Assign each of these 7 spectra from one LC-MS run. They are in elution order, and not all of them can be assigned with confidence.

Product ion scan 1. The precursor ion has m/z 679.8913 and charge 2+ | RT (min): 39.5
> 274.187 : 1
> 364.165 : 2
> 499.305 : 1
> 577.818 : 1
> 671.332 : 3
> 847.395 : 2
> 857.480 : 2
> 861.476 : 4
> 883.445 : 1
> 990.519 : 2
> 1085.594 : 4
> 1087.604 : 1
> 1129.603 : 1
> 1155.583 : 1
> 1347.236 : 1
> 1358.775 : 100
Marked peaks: 274.187 y2 +VR | 861.476 y7 | 990.519 y8 +E | 857.480 b7 | 1085.594 b9 +VE | 1129.603 y9-NH3 | 1358.775 precursor
Peptide call: VLREPVYVEVR, 0.90
Share of listed intensity explained: 90%
Precursor neutral mass: 1357.768 Da

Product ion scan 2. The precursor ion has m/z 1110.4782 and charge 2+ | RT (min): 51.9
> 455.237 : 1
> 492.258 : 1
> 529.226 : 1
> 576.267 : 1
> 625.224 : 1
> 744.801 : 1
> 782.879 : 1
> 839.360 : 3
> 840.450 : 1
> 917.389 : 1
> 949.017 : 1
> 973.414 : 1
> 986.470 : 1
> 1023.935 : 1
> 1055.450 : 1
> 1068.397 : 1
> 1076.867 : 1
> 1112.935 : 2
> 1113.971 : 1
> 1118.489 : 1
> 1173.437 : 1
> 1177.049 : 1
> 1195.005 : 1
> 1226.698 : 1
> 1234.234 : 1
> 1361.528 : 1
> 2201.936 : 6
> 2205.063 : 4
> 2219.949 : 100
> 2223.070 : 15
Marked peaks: 917.389 y17^2 | 839.360 b8 | 2219.949 precursor
Peptide call: LGDTGMYTC(cam)TASTPSGEASWK, 0.60; or none of these, 0.40
Precursor neutral mass: 2218.942 Da

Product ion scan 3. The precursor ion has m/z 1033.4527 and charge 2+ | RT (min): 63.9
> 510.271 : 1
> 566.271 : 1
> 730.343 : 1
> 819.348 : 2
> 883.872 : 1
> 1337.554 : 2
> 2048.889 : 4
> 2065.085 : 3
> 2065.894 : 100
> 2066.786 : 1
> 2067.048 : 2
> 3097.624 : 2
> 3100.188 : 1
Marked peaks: 510.271 y4 | 730.343 y6 +GY | 1337.554 y10 | 819.348 y12^2 +HY | 883.872 y13^2 +E | 566.271 b4 | 2065.894 precursor
Peptide call: WLEHYYC(cam)FHGYSFTR, 0.90
Share of listed intensity explained: 89%
Precursor neutral mass: 2064.891 Da

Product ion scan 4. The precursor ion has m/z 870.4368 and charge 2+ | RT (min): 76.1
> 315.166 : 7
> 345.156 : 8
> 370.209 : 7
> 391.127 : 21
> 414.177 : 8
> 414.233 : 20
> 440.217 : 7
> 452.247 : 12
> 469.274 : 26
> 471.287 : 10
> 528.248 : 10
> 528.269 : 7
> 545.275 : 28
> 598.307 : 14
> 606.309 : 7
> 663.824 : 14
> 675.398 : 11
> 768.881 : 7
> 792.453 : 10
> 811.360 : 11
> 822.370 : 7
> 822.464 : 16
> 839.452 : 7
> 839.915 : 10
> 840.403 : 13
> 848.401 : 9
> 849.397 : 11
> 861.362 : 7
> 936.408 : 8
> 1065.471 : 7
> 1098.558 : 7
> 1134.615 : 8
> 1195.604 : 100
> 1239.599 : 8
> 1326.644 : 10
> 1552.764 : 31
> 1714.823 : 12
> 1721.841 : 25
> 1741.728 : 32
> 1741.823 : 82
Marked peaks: 675.398 y6 | 822.464 y7 +F | 1098.558 y9 +EM(ox) | 1195.604 y10 +P | 598.307 y10^2 | 1326.644 y11 +M | 663.824 y11^2 | 414.233 b4 | 545.275 b5 +M | 1065.471 b9 | 768.881 y13-NH3^2 | 528.248 b5-NH3 | 315.166 internal-SIN
Peptide call: VSINMPEM(ox)FSSQILK, 0.90
Share of listed intensity explained: 39%
Precursor neutral mass: 1738.859 Da

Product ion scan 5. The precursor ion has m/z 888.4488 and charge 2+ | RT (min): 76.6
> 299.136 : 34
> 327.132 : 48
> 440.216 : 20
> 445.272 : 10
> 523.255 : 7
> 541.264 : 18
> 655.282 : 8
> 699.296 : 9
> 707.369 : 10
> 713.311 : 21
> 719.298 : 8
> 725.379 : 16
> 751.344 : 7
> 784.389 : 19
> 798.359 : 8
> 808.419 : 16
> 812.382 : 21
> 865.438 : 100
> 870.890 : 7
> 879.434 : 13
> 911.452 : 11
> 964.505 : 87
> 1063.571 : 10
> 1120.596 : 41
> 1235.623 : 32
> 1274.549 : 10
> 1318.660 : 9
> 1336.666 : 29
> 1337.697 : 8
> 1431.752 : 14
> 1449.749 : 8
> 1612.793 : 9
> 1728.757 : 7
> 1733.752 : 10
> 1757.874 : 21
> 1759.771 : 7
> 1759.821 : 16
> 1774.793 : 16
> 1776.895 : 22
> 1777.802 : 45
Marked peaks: 445.272 y4 | 707.369 y6 +FD | 808.419 y7 +T | 865.438 y8 +G | 964.505 y9 +V | 1063.571 y10 +V | 1120.596 y11 +G | 1235.623 y12 +D | 1336.666 y13 +T | 1449.749 y14 +I | 725.379 y14^2 | 327.132 b2 +YY | 440.216 b3 +I | 541.264 b4 +T | 713.311 b6 +DG | 812.382 b7 +V | 911.452 b8 +V | 1318.660 y13-H2O | 1431.752 y14-H2O | 523.255 b4-H2O | 299.136 a2 | 784.389 a7 | 879.434 precursor-H2O^2
Peptide call: YYITDGVVGTFDQGLK, 0.99
Share of listed intensity explained: 73%
Precursor neutral mass: 1774.883 Da

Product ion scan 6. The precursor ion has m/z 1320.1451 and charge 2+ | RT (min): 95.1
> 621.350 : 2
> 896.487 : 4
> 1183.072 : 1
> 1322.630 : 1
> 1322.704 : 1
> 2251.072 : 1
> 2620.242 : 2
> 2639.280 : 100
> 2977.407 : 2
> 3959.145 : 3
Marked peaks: 896.487 y7 | 2251.072 y20 | 2639.280 precursor
Peptide call: FQLEAFM(ox)FQGGSSPSIYITC(cam)VLK, 0.60; or none of these, 0.40
Precursor neutral mass: 2638.276 Da

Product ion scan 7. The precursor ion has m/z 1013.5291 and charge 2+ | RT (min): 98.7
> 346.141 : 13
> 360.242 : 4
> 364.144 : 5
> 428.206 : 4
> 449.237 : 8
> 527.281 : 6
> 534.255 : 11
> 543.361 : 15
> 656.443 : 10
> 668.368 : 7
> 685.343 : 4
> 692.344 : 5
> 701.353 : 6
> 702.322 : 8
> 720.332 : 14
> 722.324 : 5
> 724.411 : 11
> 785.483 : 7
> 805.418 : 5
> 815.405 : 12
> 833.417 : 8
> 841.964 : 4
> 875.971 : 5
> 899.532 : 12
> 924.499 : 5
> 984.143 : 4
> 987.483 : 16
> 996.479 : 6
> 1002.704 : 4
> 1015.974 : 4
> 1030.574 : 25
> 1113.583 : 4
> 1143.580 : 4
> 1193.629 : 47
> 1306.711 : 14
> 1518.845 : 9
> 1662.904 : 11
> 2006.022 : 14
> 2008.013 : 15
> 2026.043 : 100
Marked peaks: 543.361 y5 | 656.443 y6 +I | 785.483 y7 +E | 899.532 y8 +N | 1030.574 y9 +M | 1193.629 y10 +Y | 1306.711 y11 +L | 1662.904 y14 +IGW | 364.144 b3 +FES | 534.255 b5 +IG | 720.332 b6 +W | 833.417 b7 +L | 996.479 b8 +Y | 346.141 b3-H2O | 702.322 b6-H2O | 815.405 b7-H2O | 805.418 a7 | 2026.043 precursor
Peptide call: FESIGWLYMNEIALIAR, 0.99
Share of listed intensity explained: 69%
Precursor neutral mass: 2025.044 Da

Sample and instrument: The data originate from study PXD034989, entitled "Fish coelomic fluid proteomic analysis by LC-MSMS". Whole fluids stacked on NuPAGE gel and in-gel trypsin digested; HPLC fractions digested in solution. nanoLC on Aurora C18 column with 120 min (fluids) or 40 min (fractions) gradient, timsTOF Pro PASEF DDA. For digestion, trypsin was used. Source instrument: timsTOF Pro.